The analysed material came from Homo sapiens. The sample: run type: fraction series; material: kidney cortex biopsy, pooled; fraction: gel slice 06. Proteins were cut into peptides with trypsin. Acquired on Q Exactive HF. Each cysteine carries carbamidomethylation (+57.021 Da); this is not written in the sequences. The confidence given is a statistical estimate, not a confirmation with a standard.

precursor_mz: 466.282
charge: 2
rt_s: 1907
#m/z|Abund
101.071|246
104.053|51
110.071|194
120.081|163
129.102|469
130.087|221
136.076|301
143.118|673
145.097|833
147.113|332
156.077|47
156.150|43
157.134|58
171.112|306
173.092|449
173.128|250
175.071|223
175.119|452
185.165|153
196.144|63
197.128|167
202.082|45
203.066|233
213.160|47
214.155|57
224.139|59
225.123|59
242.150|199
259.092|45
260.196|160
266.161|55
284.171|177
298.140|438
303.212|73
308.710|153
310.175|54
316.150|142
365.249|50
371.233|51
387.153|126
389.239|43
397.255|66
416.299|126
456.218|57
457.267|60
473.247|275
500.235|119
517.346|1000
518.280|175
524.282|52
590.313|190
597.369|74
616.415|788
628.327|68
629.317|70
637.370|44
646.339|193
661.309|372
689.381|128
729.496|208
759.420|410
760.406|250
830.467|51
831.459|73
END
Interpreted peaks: 175.119 is y1, 303.212 is y2, 416.299 is y3, 517.346 is y4, 616.415 is y5, 308.710 is y5 2+, 729.496 is y6, 365.249 is y6 2+, 203.066 is b2, 316.150 is b3, 298.140 is b3-H2O, 175.071 is a2
Suggested sequence: DSLVTLKR
Confidence: almost certain
Modifications: none | Monoisotopic mass: 930.5498 Da | Backbone bonds with an ion: 6 of 7 | Protein's organism: Homo sapiens | Precursor neutral mass: 930.549 Da | Order not fixed by the main ion series: D1-S2